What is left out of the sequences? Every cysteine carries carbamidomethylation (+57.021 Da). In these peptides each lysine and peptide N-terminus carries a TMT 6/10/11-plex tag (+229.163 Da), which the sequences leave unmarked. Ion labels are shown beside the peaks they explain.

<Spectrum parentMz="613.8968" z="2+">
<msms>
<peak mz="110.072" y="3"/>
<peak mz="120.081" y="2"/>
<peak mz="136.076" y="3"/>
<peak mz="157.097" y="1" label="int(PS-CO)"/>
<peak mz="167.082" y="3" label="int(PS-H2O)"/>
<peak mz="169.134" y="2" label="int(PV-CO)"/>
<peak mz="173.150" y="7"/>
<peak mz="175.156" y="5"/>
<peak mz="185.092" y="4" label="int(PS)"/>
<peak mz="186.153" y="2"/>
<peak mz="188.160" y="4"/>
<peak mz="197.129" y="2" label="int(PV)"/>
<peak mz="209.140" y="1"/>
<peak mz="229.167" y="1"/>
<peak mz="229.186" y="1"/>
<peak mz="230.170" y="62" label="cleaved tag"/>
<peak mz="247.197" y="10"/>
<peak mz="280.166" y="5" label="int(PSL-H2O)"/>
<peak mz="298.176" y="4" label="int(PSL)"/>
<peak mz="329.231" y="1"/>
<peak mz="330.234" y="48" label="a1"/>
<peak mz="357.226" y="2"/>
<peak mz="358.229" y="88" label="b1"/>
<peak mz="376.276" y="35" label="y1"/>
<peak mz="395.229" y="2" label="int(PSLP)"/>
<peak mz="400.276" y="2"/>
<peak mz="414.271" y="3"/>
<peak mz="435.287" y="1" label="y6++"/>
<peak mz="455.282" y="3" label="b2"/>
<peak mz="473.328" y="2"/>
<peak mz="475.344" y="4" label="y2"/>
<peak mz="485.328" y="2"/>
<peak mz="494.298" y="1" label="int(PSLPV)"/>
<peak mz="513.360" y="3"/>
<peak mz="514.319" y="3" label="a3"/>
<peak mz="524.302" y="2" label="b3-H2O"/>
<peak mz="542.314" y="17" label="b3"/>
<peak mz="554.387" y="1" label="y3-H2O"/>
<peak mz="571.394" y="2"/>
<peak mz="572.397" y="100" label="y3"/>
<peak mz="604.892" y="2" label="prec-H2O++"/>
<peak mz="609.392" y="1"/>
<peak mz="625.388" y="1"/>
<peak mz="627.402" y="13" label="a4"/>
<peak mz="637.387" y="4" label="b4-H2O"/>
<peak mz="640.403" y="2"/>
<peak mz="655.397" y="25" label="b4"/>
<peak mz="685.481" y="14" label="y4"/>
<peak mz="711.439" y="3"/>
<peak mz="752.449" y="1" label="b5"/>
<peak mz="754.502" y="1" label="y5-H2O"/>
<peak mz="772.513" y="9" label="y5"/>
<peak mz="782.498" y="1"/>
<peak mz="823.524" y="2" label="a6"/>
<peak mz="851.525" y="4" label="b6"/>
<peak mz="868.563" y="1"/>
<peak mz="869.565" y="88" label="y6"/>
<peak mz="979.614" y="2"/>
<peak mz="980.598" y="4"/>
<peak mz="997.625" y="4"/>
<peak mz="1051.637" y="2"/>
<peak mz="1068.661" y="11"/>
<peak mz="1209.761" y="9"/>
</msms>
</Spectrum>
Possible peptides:
1) QPSLPVK - 99%
PTMs: only the fixed ones
Molecular formula: C51[13C]8H101N11[15N]2O14
Monoisotopic mass: 1225.7800 Da
Bonds covered: 6 of 6
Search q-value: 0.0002
Neutral mass: 1225.779 Da
Residues whose order the peaks leave open: none

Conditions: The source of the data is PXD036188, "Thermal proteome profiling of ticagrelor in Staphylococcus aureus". Material from Staphylococcus aureus was analysed. Two-dimensional thermal proteome profiling (temperature and ticagrelor concentration) was used to find proteins whose stability or abundance changes when Staphylococcus aureus lysate or live cells are exposed to the antiplatelet drug ticagrelor. This was part of a study of drug combinations in Gram-positive bacteria, where ticagrelor synergised with cationic antibiotics. The sample: tmt mix: ticagrelor doses and temperatures (2D thermal proteome profiling). Proteins were subjected to digestion with trypsin. The spectra were recorded on Q Exactive.